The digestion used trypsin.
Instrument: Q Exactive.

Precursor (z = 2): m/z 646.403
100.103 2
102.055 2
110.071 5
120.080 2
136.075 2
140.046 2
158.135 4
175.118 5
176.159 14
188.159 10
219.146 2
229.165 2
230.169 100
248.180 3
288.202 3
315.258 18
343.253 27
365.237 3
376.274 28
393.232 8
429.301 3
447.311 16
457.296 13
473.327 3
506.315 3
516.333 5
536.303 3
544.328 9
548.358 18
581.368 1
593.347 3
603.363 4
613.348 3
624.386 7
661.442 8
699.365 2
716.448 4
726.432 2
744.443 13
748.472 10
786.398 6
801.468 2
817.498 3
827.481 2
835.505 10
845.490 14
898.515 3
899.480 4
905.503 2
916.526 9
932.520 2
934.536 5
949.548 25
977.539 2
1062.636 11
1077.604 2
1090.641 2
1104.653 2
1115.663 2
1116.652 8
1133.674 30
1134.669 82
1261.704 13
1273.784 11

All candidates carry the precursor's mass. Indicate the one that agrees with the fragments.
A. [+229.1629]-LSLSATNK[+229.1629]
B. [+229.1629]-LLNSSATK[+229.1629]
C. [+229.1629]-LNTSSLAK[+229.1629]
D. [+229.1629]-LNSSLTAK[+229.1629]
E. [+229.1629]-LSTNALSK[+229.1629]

(D)

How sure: almost certain, 99%
Assigned peaks: intact tag = 230.169, a1 = 315.258, b1 = 343.253, y1 = 376.274, a2 = 429.301, y2 = 447.311, b2 = 457.296, a3 = 516.333, b3 = 544.328, y3 = 548.358, b4-H2O = 613.348, y4 = 661.442, a5 = 716.448, b5-H2O = 726.432, b5 = 744.443, y5 = 748.472, y6-H2O = 817.498, b6-H2O = 827.481, y6 = 835.505, b6 = 845.490, b7-H2O = 898.515, b7 = 916.526, y7-NH3 = 932.520, y7 = 949.548